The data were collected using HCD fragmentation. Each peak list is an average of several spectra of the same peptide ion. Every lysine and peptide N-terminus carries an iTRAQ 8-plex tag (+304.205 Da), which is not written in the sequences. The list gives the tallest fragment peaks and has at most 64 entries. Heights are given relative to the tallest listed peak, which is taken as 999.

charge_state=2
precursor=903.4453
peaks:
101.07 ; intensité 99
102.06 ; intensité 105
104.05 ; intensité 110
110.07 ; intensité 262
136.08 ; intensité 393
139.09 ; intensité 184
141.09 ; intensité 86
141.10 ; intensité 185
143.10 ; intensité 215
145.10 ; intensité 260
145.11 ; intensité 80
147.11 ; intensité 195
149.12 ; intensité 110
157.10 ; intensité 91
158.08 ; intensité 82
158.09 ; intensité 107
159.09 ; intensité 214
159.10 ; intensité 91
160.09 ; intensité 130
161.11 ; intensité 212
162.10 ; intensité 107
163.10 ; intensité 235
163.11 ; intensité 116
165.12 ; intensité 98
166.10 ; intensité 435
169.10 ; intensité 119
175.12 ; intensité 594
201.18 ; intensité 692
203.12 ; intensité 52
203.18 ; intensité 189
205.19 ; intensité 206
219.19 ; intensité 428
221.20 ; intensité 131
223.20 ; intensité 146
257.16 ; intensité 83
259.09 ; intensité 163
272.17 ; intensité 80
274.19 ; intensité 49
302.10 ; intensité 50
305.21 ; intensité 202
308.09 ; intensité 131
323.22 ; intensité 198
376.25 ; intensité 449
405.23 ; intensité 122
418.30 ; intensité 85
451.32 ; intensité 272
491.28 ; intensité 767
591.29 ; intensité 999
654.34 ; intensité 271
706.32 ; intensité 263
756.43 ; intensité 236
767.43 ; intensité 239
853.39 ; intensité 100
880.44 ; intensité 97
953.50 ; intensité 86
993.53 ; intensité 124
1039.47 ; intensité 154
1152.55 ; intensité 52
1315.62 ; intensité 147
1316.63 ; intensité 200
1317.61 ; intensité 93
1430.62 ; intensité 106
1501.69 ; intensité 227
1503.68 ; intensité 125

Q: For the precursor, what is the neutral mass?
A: It is 1804.876 Da, since (m/z − 1.00728) × 2 gives that value.

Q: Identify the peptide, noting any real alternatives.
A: ADYIWFN[Deamidated]GEMVR - 0.99

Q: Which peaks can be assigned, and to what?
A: 102.06: immonium E, 104.05: immonium M, 136.08: immonium Y, 158.09: y1-NH3+, 159.09: immonium W, 175.12: y1+, 257.16: y2-NH3+, 274.19: y2+, 302.10: N[Deamidated]GE internal, 305.21: cleaved tag, 376.25: b1+, 405.23: y3+, 491.28: b2+, 591.29: y5+, 654.34: b3+, 706.32: y6+, 767.43: b4+, 853.39: y7+, 1039.47: y8+, 1152.55: y9+, 1315.62: y10+, 1316.63: y10+ M+1, 1317.61: y10+ M+2

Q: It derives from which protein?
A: Branched-chain-amino-acid aminotransferase (ilvE, P0AB80), residues 6 to 17.

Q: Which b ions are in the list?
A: b1, b2, b3 and b4.

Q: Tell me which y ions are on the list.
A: y1, y2, y3, y5, y6, y7, y8, y9 and y10.

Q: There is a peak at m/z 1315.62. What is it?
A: At m/z 1315.62 the ion is y10+, which denotes the last 10 residues (YIWFNGEMVR), charge 1+.